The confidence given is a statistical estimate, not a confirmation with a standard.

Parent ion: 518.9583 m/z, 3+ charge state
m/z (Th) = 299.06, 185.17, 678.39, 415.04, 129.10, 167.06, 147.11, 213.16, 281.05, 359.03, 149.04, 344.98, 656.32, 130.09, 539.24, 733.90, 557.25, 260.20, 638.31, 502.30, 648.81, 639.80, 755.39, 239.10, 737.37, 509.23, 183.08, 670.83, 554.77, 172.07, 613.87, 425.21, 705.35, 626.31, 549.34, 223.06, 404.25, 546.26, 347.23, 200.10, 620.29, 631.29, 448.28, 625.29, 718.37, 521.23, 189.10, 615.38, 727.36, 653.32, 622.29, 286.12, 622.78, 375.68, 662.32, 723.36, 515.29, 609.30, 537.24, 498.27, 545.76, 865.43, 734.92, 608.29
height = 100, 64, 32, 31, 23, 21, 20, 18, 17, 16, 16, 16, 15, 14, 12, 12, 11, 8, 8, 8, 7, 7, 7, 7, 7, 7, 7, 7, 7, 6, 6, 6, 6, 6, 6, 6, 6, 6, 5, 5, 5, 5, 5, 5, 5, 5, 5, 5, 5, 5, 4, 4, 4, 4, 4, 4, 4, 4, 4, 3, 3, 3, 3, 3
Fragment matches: 147.11 (y1+ +K), 260.20 (y2+ +L), 502.30 (y6+), 615.38 (y7+ +L), 549.34 (y12++), 613.87 (y13++ +E), 678.39 (y14++ +E), 200.10 (b2+ +AQ), 129.10 (y1-H2O+), 130.09 (y1-NH3+), 733.90 (y15-NH3++), 183.08 (b2-NH3+)
Best match: AQEEARAALLGAGGLK (strong, 90%)
Modifications: none; Monoisotopic mass: 1553.8526 Da; Intensity explained: 21%; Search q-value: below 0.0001; Protein: Death-associated protein kinase 3 (Dapk3, O54784); Taxon: Mus musculus; Measured neutral mass: 1553.853 Da

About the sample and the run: The sample is from Mus musculus. Sample details: strain: NRAS-mutated mouse melanoma cells; material: cultured melanoma cells; medium: HAM F-12 with 10% fetal bovine serum; extract: anti-ARAF immunoprecipitation, on-bead tryptic digest. Proteins were proteolysed with trypsin. The mass spectrometer used was Q Exactive HF-X, with HCD as the fragmentation method.